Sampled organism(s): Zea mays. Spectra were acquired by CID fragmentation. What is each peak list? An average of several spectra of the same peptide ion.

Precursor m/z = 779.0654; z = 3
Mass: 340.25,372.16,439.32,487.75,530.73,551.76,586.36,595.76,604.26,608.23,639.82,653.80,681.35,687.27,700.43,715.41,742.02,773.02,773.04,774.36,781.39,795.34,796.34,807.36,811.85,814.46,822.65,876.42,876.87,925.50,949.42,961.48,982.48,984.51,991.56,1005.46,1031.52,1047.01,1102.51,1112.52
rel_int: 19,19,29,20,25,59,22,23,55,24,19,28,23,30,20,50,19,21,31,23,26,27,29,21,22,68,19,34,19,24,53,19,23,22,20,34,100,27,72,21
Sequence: VIIIFNYQNQPELTDEAAEK (90%)
Modifications: none
Molecular formula: C105H163N25O35
Bond coverage: 6 of 19
Annotated peaks:
- 340.25: int III
- 439.32: b4
- 551.76: y10²⁺
- 700.43: b6
- 876.42: y8
- 991.56: b8
- 1005.46: y9
- 1102.51: y10